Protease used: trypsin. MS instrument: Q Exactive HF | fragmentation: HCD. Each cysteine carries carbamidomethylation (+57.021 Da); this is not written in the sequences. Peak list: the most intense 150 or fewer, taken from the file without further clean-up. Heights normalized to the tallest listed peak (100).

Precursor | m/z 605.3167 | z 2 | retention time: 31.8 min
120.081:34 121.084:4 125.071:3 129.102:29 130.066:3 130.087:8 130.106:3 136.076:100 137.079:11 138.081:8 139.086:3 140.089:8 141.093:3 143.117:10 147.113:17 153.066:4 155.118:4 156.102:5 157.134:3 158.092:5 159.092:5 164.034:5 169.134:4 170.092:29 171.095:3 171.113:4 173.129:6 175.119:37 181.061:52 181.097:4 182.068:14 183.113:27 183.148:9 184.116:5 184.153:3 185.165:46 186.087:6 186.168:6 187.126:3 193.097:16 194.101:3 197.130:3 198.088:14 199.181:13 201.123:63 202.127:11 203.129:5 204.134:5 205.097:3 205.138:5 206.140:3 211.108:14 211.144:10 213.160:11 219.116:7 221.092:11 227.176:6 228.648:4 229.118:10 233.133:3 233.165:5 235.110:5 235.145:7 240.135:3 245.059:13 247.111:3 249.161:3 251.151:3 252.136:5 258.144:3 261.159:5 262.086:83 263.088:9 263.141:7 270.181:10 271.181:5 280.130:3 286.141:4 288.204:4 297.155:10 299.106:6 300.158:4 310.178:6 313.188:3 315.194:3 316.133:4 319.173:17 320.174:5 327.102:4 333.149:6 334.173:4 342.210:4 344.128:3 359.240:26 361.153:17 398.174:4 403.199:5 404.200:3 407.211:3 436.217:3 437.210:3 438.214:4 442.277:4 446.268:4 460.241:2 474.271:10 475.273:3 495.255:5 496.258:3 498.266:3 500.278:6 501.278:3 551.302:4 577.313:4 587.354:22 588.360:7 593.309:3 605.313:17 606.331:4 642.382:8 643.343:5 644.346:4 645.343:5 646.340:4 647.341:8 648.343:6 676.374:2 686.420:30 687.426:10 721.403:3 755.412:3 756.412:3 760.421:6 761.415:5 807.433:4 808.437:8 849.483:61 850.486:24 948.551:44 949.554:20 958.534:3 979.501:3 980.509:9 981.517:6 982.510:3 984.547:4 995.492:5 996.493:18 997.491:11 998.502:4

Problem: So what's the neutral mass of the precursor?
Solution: By the relation M = (m/z − 1.00728) × 2, M is 1208.619 Da.

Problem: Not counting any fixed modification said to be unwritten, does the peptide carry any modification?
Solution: Yes, specifically oxidation on M2.

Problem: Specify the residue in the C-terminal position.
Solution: That is arginine (R).

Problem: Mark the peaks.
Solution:
mz,ion
175.119,y1
288.204,y2
359.240,y3
474.271,y4
587.354,y5
686.420,y6
849.483,y7
948.551,y8
262.086,b2
361.153,b3
158.092,y1-NH3
342.210,y3-NH3
198.088,b2-CH4SO
245.059,b2-NH3
297.155,b3-CH4SO
344.128,b3-NH3
300.158,LDA internal
136.076,imm. Y
137.079,imm. Y isotope
263.088,b2 isotope
475.273,y4 isotope
588.360,y5 isotope
687.426,y6 isotope
850.486,y7 isotope
949.554,y8 isotope

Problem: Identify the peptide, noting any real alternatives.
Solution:
#1 NM(+15.99)VYVLDAIR, 99%

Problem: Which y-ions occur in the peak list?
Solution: y1, y2, y3, y4, y5, y6, y7 and y8.

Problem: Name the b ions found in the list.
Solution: b2 and b3.

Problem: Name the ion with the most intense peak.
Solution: m/z 136.076 is labelled imm. Y, which refers to the immonium ion of tyrosine.

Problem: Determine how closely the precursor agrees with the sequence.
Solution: The error is -2.9 ppm, given a calculated m/z of 605.3184.